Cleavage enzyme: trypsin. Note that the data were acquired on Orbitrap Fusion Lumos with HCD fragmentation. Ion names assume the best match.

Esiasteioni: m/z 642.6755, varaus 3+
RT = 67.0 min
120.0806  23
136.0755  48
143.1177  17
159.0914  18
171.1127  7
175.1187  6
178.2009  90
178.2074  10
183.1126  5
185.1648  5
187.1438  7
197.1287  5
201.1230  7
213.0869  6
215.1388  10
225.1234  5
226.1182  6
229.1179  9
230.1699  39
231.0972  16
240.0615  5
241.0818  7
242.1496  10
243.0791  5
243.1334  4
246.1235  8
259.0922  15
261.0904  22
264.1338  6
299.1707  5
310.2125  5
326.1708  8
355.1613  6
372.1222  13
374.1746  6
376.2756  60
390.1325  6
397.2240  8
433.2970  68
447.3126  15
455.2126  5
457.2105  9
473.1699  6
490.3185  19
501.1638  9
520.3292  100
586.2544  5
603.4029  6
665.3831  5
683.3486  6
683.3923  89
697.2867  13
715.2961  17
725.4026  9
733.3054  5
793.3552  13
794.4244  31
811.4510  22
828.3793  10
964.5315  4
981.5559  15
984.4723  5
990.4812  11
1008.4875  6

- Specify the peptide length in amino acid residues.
  The peptide has 15 residues.

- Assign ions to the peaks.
  * 376.2756 = y1 +K(+229.16)
* 433.2970 = y2 +G
* 520.3292 = y3 +S
* 683.3923 = y4 +Y
* 811.4510 = y5 +Q
* 981.5559 = y7 +GL
* 259.0922 = b2 +EE
* 390.1325 = b3 +M
* 733.3054 = b6 +ELT
* 665.3831 = y4-H2O
* 794.4244 = y5-NH3
* 397.2240 = y5-H2O++
* 964.5315 = y7-NH3
* 241.0818 = b2-H2O
* 372.1222 = b3-H2O
* 501.1638 = b4-H2O
* 715.2961 = b6-H2O
* 828.3793 = b7-H2O
* 984.4723 = b9-H2O
* 231.0972 = a2
* 143.1177 = int GL-CO
* 171.1127 = int GL
* 187.1438 = int LT-CO
* 197.1287 = int LT-H2O
* 215.1388 = int LT
* 225.1234 = int EL-H2O
* 242.1496 = int LQ
* 243.0791 = int EM-H2O
* 243.1334 = int EL
* 261.0904 = int EM
* 299.1707 = int GLQ
* 374.1746 = int MEL
* 136.0755 = imm. Y
* 230.1699 = cleaved tag

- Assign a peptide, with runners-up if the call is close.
  EEMELTLVGLQYSGK(+229.16), probability 99%

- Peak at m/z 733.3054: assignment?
  The peak at m/z 733.3054 belongs to b6, i.e. the first 6 residues (EEMELT), charge 1+.

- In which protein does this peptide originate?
  ADP-ribosylation factor-like protein 8A (Arl8a, Q8VEH3), residues 19 to 33 (other genes whose proteins hold it: 1).

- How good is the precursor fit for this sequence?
  A theoretical m/z of 642.6746 puts the error at +1.5 ppm.